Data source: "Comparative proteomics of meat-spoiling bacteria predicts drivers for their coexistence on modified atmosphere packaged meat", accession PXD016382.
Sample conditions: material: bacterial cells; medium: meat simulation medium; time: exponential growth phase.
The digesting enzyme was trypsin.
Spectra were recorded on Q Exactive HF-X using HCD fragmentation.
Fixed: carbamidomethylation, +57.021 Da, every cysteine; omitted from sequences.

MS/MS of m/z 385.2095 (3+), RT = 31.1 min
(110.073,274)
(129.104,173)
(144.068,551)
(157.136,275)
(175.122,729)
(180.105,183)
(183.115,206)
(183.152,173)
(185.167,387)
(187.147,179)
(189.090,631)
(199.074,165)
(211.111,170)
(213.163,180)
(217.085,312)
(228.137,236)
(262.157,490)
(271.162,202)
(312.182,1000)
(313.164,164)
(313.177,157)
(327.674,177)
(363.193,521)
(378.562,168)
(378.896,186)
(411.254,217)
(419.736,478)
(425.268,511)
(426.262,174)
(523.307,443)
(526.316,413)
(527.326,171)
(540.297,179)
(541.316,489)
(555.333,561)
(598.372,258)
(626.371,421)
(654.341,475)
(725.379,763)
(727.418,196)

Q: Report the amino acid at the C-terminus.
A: It is arginine (R).

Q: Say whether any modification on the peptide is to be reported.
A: Modifications to report: none.

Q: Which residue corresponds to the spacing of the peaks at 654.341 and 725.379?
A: The residue mass of alanine (A) is 71.037, which matches the gap of 71.038.

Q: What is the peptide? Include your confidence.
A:
#1 DTVLANEHVR (99%)

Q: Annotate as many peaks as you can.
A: 110.073 Imm-H | 175.122 y1+ | 189.090 a2+ | 199.074 b2-H2O+ | 217.085 b2+ | 327.674 y5++ | 363.193 y6++ | 411.254 y3+ | 419.736 y7++ | 540.297 y4+ | 654.341 y5+ | 725.379 y6+